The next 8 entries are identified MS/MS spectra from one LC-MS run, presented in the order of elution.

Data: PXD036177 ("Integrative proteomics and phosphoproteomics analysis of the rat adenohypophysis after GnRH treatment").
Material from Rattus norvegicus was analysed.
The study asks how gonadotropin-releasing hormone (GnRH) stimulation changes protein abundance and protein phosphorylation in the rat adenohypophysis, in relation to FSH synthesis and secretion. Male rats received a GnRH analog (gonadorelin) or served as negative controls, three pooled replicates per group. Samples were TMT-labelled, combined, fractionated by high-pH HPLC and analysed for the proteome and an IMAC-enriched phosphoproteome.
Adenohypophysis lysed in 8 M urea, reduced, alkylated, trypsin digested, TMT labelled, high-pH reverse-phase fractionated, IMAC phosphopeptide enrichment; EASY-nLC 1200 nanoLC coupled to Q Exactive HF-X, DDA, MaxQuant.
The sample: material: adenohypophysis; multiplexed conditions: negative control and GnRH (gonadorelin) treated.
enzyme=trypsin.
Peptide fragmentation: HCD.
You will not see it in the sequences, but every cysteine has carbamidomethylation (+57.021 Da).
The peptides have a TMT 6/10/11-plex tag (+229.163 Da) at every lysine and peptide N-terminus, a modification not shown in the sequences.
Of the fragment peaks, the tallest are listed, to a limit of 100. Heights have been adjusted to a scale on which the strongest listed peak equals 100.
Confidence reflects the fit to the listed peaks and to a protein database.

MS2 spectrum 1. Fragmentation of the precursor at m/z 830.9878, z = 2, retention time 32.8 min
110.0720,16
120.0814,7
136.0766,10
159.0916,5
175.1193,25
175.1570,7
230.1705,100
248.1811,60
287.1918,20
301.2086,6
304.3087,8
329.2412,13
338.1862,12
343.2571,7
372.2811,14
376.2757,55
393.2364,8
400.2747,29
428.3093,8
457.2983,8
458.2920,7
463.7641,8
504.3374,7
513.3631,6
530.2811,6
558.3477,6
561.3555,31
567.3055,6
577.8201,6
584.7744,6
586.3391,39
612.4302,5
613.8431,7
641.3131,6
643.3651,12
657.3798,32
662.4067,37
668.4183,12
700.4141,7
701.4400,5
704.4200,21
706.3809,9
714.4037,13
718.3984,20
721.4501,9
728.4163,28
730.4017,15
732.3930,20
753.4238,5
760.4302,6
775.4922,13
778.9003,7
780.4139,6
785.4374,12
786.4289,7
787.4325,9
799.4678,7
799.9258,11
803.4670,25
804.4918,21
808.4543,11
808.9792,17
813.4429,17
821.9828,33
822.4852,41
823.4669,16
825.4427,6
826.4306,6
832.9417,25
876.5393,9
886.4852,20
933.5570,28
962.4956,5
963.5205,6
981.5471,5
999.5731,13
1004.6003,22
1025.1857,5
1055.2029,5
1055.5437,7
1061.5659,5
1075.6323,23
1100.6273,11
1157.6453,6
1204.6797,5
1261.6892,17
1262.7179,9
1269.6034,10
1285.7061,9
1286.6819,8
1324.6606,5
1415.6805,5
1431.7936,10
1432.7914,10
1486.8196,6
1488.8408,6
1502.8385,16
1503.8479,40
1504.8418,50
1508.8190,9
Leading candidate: GLGEAAGTITGQK, very strong
Mass error: +3.0 ppm
Source protein: mRNA m(6)A methyltransferase (Mettl3, Q4V8G6)
Organism: Rattus norvegicus
Order not shown by the fragments: none
Assigned peaks: y1 (376.28), y2 (504.34), y3 (561.36), y4 (662.41), y5 (775.49), y6 (876.54), y7 (933.56), y8 (1004.60), y9 (1075.63), y10 (1204.68), y11 (1261.69), b1 (287.19), b2 (400.27), b3 (457.30), b4 (586.34), b5 (657.38), b6 (728.42), b7 (785.44), b8 (886.49), b9 (999.57), b10 (1100.63), b11 (1157.65), b12 (1285.71), b9-H2O (981.55), a2 (372.28), a4 (558.35), prec-H2O^2+ (821.98), prec-NH3^2+ (822.49), whole tag (230.17)

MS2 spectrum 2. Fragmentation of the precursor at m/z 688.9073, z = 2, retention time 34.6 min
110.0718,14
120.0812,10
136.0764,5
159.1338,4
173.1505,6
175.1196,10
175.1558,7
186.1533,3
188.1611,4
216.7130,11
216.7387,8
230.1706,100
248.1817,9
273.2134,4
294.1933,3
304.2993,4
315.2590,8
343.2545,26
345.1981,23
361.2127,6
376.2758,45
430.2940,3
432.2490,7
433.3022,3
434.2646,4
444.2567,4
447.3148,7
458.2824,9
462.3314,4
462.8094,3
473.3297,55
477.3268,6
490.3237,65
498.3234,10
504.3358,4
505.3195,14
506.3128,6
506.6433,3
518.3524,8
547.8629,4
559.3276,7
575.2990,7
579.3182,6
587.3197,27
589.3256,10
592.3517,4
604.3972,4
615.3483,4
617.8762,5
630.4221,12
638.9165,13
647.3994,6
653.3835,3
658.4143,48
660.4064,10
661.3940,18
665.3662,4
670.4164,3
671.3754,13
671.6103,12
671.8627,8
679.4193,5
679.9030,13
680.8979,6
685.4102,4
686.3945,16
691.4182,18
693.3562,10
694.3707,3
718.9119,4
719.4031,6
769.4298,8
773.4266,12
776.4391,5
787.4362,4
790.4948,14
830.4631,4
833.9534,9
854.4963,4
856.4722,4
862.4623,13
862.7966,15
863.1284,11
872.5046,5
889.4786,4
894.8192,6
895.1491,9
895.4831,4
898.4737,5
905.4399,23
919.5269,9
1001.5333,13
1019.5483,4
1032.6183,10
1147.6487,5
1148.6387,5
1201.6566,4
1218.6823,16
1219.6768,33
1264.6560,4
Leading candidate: DLEVSVEK, very strong
Mass error: +2.6 ppm
Order not shown by the fragments: none
Assigned peaks: y1 (376.28), y2 (505.32), y3 (604.40), y4 (691.42), y5 (790.49), y6 (919.53), y7 (1032.62), b1 (345.20), b2 (458.28), b3 (587.32), b4 (686.39), b5 (773.43), b6 (872.50), b7 (1001.53), b6-H2O (854.50), a2 (430.29), a3 (559.33), prec-H2O^2+ (679.90), whole tag (230.17)

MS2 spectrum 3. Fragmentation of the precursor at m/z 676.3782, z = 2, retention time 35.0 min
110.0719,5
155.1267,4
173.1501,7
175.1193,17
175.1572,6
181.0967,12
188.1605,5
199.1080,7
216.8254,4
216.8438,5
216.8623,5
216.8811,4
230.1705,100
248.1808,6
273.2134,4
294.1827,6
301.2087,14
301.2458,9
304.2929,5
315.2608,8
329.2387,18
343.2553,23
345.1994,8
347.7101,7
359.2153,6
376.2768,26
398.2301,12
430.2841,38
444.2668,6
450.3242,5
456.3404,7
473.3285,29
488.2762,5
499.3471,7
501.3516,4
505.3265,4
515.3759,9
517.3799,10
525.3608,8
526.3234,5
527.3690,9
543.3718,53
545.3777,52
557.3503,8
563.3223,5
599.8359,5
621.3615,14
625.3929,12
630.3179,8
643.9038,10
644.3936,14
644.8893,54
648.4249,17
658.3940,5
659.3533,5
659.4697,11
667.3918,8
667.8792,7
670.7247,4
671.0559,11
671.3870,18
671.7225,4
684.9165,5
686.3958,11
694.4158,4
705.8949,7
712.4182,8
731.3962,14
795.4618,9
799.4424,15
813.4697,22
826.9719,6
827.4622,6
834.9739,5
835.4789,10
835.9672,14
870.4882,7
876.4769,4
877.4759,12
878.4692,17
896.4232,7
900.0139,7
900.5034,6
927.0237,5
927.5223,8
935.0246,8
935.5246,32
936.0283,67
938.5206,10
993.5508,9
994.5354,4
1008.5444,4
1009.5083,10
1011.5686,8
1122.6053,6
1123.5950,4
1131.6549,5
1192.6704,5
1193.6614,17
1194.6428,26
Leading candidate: LLCDNMK, strong
Mass error: +1.0 ppm
Order not shown by the fragments: C3-D4, N5-M6
Assigned peaks: y1 (376.28), y3 (621.36), y5 (896.42), y6 (1009.51), b1 (343.26), b2 (456.34), b4 (731.40), a1 (315.26), whole tag (230.17)

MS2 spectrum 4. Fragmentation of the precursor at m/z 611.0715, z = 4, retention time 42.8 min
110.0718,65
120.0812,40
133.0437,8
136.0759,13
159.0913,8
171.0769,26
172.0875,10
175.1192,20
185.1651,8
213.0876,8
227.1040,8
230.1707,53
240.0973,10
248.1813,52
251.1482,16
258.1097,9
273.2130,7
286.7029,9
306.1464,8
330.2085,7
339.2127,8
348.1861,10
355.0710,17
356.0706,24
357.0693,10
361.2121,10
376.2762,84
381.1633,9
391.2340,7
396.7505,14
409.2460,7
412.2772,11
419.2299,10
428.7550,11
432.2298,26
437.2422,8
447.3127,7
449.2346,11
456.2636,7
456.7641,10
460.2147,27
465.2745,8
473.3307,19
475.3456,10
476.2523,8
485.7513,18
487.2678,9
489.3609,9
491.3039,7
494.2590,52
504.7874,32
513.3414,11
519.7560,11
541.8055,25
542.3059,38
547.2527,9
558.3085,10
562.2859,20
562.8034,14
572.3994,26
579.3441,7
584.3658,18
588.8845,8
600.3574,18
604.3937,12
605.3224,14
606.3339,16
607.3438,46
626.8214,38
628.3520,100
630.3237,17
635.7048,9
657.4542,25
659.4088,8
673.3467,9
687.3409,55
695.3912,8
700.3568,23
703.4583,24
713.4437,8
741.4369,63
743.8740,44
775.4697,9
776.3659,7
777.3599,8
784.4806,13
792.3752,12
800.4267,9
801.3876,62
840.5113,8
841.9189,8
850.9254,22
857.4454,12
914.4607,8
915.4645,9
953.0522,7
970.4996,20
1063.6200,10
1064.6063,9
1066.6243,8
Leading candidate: DSPVLVDSFEDSEPYRK, very strong
Mass error: +1.7 ppm
Source protein: Histidine-rich glycoprotein (Hrg, Q99PS8)
Organism: Rattus norvegicus
Order not shown by the fragments: D1-S2, P3-V4, E10-D11, S12-E13, P14-R16
Assigned peaks: y1 (376.28), y4^2+ (396.75), y6^2+ (504.79), y8^2+ (626.82), y9^2+ (700.36), y10^2+ (743.87), y11^2+ (801.39), y12^2+ (850.93), b2 (432.23), b4 (628.35), b5 (741.44), b6 (840.51), y4-NH3 (775.47), y11-H2O^2+ (792.38), y12-H2O^2+ (841.92), a4 (600.36), a5 (713.44), F immonium (120.08), Y immonium (136.08), whole tag (230.17)

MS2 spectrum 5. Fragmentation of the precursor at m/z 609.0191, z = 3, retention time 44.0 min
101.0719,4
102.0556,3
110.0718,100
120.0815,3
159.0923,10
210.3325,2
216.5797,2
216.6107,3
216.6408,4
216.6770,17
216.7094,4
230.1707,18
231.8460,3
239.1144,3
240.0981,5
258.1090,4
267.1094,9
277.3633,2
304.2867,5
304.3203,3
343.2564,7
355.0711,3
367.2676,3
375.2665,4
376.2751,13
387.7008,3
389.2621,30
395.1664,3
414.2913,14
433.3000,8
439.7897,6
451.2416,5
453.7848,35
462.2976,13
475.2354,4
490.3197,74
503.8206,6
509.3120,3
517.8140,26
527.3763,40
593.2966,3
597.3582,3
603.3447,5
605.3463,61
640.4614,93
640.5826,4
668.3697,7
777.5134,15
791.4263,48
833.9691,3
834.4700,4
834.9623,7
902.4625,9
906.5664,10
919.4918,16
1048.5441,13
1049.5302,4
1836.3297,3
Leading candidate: LALLHEQWDGGK, very strong
Mass error: +3.0 ppm
Source protein: Steroid receptor RNA activator 1 (Sra1, Q6QGW5)
Organism: Rattus norvegicus
Order not shown by the fragments: none
Assigned peaks: y1 (376.28), y2 (433.30), y3 (490.32), y4 (605.35), y5 (791.43), y6 (919.49), y7 (1048.54), y8^2+ (593.30), b1 (343.26), b2 (414.29), b3 (527.38), b4 (640.46), b5 (777.51), b5^2+ (389.26), b6 (906.57), b6^2+ (453.78), b7^2+ (517.81), b9^2+ (668.37), y5-NH3^2+ (387.70), y6-NH3 (902.46), y6-H2O^2+ (451.24), prec-NH3^3+ (603.34), internal HE-CO (239.11), internal EQ-H2O (240.10), internal EQ (258.11), internal HE (267.11), internal HEQ (395.17), Q immonium (101.07), E immonium (102.06), H immonium (110.07), W immonium (159.09), whole tag (230.17)

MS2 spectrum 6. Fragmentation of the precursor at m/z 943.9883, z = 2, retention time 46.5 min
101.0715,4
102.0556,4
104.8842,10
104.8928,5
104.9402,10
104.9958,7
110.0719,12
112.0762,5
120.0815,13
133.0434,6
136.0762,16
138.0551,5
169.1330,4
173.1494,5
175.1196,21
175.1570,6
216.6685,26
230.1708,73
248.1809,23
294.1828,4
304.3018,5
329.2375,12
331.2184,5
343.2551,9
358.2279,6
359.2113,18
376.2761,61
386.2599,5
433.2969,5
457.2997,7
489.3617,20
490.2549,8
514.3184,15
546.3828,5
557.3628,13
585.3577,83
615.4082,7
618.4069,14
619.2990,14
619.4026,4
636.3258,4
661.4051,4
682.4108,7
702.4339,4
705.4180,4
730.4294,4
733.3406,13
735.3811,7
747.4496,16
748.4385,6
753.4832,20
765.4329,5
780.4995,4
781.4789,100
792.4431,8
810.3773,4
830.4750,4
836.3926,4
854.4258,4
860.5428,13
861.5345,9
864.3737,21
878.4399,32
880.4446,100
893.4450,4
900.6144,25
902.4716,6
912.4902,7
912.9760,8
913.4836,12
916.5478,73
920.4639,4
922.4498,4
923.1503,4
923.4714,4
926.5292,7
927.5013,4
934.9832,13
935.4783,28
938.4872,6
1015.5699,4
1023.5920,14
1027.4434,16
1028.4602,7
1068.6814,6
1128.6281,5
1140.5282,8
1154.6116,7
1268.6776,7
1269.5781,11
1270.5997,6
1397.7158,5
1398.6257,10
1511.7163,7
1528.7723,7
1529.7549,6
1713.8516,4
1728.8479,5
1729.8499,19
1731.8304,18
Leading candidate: EMENMYIEELK, very strong
Mass error: +2.6 ppm
Source protein: Calcium-dependent secretion activator 1 (Cadps, Q62717)
Organism: Rattus norvegicus
Order not shown by the fragments: none
Assigned peaks: y1 (376.28), y2 (489.36), y3 (618.41), y4 (747.45), y5 (860.54), y6 (1023.59), y7 (1154.61), y8 (1268.68), y9 (1397.72), y10 (1528.77), b1 (359.21), b2 (490.25), b3 (619.30), b4 (733.34), b5 (864.37), b6 (1027.44), b7 (1140.53), b8 (1269.58), b9 (1398.63), b10 (1511.72), y4-NH3 (730.43), a1 (331.22), a5 (836.39), prec-H2O^2+ (934.98), prec-NH3^2+ (935.48), E immonium (102.06), Y immonium (136.08), whole tag (230.17)

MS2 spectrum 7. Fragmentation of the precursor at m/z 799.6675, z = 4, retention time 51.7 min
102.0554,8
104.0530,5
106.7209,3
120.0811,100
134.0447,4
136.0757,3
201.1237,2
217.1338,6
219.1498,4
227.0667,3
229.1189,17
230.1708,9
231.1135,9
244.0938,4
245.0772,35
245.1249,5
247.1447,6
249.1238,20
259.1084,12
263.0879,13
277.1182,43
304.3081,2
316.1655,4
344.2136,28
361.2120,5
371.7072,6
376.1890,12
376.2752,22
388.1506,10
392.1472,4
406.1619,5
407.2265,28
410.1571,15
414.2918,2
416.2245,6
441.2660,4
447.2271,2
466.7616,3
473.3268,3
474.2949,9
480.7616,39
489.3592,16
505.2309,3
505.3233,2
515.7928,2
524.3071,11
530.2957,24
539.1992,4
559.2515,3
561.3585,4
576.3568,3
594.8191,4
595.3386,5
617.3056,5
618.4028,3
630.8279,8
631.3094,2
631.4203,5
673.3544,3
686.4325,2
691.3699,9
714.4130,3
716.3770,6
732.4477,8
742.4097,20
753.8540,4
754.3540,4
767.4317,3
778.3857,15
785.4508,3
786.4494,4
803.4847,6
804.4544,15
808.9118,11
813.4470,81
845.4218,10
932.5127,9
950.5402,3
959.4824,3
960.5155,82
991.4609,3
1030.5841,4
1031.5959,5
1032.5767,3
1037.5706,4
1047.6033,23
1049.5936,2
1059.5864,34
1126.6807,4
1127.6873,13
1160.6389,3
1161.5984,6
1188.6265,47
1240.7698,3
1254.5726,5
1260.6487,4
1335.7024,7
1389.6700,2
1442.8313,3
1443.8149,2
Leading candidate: MQTTIQDNVENLQSSMVPFANELK, very strong
Mass error: +1.6 ppm
Source protein: Apolipoprotein A-IV (Apoa4, P02651)
Organism: Rattus norvegicus
Order not shown by the fragments: Q2-T4, D7-N8, N11-V17
Assigned peaks: y1 (376.28), y2 (489.36), y3 (618.40), y4 (732.45), y5 (803.48), y6 (950.54), y7 (1047.60), y7^2+ (524.31), b1 (361.21), b4 (691.37), b5 (804.45), b6 (932.51), b8 (1161.60), b9 (1260.65), b10 (1389.67), y7-NH3 (1030.58), y7-NH3^2+ (515.79), b4-H2O (673.35), b5-H2O (786.45), internal PFA (316.17), internal PFANE (559.25), E immonium (102.06), M immonium (104.05), F immonium (120.08), whole tag (230.17), y7-NH3 isotope (1031.60)

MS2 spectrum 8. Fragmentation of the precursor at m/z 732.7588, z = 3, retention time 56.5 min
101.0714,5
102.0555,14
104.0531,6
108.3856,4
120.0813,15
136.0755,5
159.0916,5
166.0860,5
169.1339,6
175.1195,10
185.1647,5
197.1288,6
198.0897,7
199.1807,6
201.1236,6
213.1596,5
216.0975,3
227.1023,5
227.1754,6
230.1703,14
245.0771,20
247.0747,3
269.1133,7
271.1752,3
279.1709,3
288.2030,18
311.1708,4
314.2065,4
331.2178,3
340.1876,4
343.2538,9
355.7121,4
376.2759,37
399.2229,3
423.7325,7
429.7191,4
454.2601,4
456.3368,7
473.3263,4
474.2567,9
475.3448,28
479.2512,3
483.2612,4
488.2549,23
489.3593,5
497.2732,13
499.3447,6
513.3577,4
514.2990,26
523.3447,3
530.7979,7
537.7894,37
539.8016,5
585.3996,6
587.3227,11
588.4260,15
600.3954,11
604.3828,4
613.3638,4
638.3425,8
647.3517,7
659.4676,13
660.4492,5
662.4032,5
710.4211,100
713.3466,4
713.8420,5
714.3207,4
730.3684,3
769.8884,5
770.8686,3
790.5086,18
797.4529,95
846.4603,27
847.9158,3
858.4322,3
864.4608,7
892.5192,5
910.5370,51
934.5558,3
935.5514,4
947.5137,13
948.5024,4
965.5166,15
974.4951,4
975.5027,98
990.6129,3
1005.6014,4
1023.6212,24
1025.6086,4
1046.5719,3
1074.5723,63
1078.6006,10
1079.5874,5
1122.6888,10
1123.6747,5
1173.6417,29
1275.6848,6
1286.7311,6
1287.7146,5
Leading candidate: LLGSMDEVVLLSPVPELR, very strong
Mass error: +4.9 ppm
Source protein: Anaphase-promoting complex subunit 1 (Anapc1, A6HQ36)
Organism: Rattus norvegicus
Order not shown by the fragments: M5-D6, P15-E16
Assigned peaks: y1 (175.12), y2 (288.20), y4 (514.30), y5 (613.36), y6 (710.42), y6^2+ (355.71), y7 (797.45), y8 (910.54), y9 (1023.62), y10 (1122.69), b1 (343.25), b2 (456.34), b3 (513.36), b4 (600.40), b6 (846.46), b7 (975.50), b8 (1074.57), b9 (1173.64), b10 (1286.73), y2-NH3 (271.18), y4-NH3 (497.27), y8-H2O (892.52), y9-H2O (1005.60), a7 (947.51), a8 (1046.57), internal PV-CO (169.13), internal VL-CO (185.16), internal PV (197.13), internal LL-CO (199.18), internal LS (201.12), internal VL (213.16), internal PE (227.10), internal LL (227.18), internal DE (245.08), internal MD (247.07), internal LLS (314.21), internal PEL (340.19), E immonium (102.06), M immonium (104.05), whole tag (230.17)